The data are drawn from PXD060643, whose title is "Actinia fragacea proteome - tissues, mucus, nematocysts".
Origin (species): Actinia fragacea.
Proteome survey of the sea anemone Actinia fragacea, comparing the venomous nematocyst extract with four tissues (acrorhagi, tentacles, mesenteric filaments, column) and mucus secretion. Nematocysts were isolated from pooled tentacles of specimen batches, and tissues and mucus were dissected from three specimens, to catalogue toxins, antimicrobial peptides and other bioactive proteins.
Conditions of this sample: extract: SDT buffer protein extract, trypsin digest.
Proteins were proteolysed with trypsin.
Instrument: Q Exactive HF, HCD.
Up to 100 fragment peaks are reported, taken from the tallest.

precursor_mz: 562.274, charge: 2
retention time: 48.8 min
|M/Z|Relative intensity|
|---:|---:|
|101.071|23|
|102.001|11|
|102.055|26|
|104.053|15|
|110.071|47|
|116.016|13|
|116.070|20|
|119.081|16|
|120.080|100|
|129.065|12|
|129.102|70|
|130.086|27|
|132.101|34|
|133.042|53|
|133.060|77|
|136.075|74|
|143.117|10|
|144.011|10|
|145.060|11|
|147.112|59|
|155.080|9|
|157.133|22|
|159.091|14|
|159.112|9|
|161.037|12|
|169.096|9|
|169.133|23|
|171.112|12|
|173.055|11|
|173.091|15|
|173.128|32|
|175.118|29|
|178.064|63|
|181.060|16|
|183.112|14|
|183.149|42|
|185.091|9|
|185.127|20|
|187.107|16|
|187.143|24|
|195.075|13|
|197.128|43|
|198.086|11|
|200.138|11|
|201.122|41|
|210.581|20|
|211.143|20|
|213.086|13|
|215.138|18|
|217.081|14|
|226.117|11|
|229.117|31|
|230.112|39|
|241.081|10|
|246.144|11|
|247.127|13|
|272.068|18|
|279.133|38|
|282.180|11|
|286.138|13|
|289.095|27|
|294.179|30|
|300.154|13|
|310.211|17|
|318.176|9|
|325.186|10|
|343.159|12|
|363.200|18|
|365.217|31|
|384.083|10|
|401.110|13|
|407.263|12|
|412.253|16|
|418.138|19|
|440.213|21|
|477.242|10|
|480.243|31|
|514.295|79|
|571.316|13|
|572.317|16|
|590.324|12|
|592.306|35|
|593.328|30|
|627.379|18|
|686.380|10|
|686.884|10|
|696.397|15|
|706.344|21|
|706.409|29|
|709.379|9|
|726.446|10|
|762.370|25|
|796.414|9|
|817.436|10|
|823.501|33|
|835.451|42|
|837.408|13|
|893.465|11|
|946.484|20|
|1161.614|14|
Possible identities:
* C[Carbamidomethyl]QELLDAFK	99%
Modifications: carbamidomethylation on C1; Elemental formula: C49H78N12O16S; Matched intensity: 29%; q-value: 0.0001; Residues the ladder does not order: C1-Q2
Marked peaks:
| m/z | ion |
|---|---|
| 101.071 | imm Q |
| 102.055 | imm E |
| 120.080 | imm F |
| 129.102 | y1-H2O |
| 130.086 | y1-NH3 |
| 133.042 | a1 |
| 147.112 | y1 |
| 272.068 | b2-NH3 |
| 289.095 | b2 |
| 294.179 | y2 |
| 300.154 | int LDA |
| 365.217 | y3 |
| 401.110 | b3-NH3 |
| 418.138 | b3 |
| 480.243 | y4 |
| 593.328 | y5 |
| 706.409 | y6 |
| 817.436 | y7-H2O |
| 835.451 | y7 |
| 946.484 | y8-NH3 |